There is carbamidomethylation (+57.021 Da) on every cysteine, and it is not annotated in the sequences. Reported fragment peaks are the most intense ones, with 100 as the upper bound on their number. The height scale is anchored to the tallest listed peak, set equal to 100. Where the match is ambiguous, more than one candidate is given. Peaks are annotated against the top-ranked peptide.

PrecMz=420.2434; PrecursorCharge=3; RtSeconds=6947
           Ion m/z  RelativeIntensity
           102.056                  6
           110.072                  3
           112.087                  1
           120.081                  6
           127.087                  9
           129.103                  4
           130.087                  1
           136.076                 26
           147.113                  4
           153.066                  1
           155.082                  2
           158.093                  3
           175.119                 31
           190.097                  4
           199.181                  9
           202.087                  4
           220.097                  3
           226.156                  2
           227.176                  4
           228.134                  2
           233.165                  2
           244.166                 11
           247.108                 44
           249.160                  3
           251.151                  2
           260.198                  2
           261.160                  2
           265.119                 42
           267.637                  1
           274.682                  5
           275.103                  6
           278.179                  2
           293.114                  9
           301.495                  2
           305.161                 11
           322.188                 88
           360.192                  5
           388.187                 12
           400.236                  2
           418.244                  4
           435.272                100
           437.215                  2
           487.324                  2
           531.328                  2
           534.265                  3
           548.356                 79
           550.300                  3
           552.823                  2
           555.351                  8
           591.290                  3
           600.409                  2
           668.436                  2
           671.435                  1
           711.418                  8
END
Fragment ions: 147.113 = y(1), 244.166 = y(2), 555.351 = y(5), 278.179 = y(5)^2+, 668.436 = y(6), 552.823 = y(10)^2+, 155.082 = b(2), 591.290 = b(6), 129.103 = y(1)-H2O, 130.087 = y(1)-NH3, 226.156 = y(2)-H2O, 127.087 = a(2), 102.056 = immonium E, 110.072 = immonium H
Possible peptides:
* GPGELHIPTLPK [75%]
* anything else [25%]
Neutral mass: 1257.708 Da

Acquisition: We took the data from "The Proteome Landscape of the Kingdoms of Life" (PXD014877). Enzyme used for proteolysis: trypsin. Acquisition details: instrument Q Exactive, fragmentation HCD.